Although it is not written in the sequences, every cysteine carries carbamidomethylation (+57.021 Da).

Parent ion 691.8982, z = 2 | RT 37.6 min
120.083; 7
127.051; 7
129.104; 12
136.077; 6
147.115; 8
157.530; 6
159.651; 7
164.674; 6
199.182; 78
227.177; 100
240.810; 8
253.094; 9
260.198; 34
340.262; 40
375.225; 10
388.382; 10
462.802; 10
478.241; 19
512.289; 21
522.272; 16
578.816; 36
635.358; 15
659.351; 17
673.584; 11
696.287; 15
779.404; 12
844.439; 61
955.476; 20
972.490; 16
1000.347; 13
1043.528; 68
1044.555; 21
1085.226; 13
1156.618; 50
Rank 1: LLLAQGQFHDLK (high)
Explained intensity: 81% | Backbone bonds with an ion: 10 of 11 | Source protein: Cell growth regulator with RING finger domain protein 1 (CGRRF1, Q99675) | Residues whose order the peaks leave open: G6-Q7
Annotated peaks: y1 147.115 | y2 260.198 | y3 375.225 | y4 512.289 | y5 659.351 | y7 844.439 | y8 972.490 | y9 1043.528 | y9(2+) 522.272 | y10 1156.618 | y10(2+) 578.816 | y11(2+) 635.358 | b2 227.177 | b3 340.262 | y1-H2O 129.104 | y8-NH3 955.476 | y8-NH3(2+) 478.241 | a2 199.182 | int(HD) 253.094 | immonium F 120.083

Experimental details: The sample was prepared from Homo sapiens. Precursor fragmentation: HCD.